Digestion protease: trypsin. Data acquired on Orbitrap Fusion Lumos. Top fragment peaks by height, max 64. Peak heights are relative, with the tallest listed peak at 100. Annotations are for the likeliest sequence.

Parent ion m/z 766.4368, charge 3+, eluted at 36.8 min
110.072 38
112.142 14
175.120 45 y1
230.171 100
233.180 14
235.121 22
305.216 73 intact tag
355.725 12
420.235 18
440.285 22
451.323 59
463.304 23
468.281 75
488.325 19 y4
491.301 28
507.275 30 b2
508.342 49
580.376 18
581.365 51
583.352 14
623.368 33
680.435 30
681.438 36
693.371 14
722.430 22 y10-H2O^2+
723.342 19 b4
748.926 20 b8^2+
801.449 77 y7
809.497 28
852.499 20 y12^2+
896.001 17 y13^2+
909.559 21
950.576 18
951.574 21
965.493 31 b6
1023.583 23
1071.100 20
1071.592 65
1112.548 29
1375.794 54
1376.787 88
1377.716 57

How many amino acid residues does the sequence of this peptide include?
Residues: 15.

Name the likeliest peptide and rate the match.
[TMTpro]-SDSELEVK[TMTpro]PSESLLR
Est. probability: 99%

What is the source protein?
Phosphatidate phosphatase LPIN2 (Lpin2, Q99PI5), residues 243 to 257.

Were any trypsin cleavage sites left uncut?
None.

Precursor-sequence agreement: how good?
Error in ppm: +5.0 (calculated m/z 766.4330).